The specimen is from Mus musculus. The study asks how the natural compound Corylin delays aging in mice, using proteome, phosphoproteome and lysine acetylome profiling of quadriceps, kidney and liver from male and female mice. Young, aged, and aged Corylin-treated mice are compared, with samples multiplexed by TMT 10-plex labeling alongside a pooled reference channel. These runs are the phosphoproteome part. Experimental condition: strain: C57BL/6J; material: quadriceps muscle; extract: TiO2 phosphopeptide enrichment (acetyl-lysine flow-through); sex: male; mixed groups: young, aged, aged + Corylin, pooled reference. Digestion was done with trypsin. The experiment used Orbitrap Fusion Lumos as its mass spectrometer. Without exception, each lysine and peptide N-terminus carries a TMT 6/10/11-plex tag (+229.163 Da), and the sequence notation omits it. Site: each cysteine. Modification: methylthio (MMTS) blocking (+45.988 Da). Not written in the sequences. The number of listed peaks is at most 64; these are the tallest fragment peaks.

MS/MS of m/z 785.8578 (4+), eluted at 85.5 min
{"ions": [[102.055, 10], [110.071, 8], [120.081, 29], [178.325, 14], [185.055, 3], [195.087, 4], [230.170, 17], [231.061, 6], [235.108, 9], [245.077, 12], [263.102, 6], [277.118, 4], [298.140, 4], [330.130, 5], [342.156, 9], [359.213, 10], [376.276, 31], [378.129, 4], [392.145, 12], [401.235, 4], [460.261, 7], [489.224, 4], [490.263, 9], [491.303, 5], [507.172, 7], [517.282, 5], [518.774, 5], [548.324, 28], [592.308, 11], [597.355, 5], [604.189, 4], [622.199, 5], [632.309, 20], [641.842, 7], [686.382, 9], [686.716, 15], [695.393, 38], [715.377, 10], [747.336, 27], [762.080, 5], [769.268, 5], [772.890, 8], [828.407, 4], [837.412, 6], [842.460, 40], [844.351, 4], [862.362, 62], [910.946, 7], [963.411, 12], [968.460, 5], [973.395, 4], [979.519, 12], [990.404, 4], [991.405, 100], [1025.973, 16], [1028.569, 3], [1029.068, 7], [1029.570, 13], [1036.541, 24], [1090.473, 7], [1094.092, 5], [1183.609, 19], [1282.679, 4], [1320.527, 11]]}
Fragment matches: y(1) 376.276, y(2) 491.303, y(3) 548.324, y(4) 695.393, y(5) 842.460, y(6) 979.519, y(6) 2+ 490.263, y(7) 1036.541, y(7) 2+ 518.774, y(8) 1183.609, y(8) 2+ 592.308, y(9) 1282.679, y(9) 2+ 641.842, y(10) 2+ 715.377, y(11) 2+ 772.890, y(12) 2+ 837.412, y(13) 2+ 910.946, y(14) 2+ 968.460, y(15) 2+ 1025.973, b(1) 359.213, b(2) 460.261, b(3) 517.282, b(4) 632.309, b(5) 747.336, b(6) 862.362, b(7) 991.405, b(8) 1090.473, b(10) 1320.527, y(12)-H2O 2+ 828.407, b(6)-H2O 844.351, b(7)-H2O 973.395, a(7) 963.411, int. GH 195.087, int. DD 231.061, int. DF-CO 235.108, int. DE 245.077, int. DF 263.102, int. FE 277.118, int. VDD 330.130, int. FGH 342.156, int. DDF 378.129, int. DFE 392.145, int. FGHF 489.224, int. DDFE 507.172, imm. E 102.055, imm. H 110.071, imm. F 120.081, cleaved tag 230.170
Leading candidate: Q[+0.9840]TGDDDEVDDFEDFVFGHFFGDK
Probability: 0.99
Other candidates: none
Modifications: deamidation on Q1; Calculated mass: 3139.3977 Da; Intensity explained: 87%; Cleavages seen: 22 of 22; Organism: Mus musculus